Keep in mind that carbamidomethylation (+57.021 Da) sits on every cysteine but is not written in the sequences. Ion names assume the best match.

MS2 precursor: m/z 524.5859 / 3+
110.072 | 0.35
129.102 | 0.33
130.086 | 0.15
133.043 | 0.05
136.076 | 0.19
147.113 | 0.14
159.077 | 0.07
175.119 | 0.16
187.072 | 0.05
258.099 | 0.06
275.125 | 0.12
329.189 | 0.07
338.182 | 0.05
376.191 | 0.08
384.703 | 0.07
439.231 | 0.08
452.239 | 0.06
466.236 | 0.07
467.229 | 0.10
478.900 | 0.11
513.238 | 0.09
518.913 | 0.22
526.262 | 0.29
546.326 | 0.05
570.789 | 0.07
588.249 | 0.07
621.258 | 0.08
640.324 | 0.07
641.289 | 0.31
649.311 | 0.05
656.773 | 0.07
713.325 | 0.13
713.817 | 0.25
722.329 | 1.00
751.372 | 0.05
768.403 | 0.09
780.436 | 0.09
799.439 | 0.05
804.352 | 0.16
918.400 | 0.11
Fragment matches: y(1) +R = 175.119, y(2) +Y = 338.182, y(3) +T = 439.231, y(4) +S = 526.262, y(5) +N(+0.98) = 641.289, y(6) +Y = 804.352, y(11)^2 = 722.329, b(6) = 768.403, b(6)^2 = 384.703, b(7)^2 +Y = 466.236, y(11)-H2O^2 = 713.325, y(11)-NH3^2 = 713.817, b(6)-NH3 = 751.372, b(6)-NH3^2 = 376.191, p-NH3^3 = 518.913, imm. Y = 136.076
Proposed sequence: KPREEQYN(+0.98)STYR
Posterior probability: 99%
Chemical formula: C67H102N20O24 | Precursor error: -1.1 ppm | Share of listed intensity explained: 57%

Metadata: The material is from Homo sapiens. Sample conditions: material: lung tissue; clinical group: lung adenocarcinoma tumor; method: nanoLC-MS/MS, Q Exactive Plus, data-dependent, label-free. The method of fragmentation was HCD.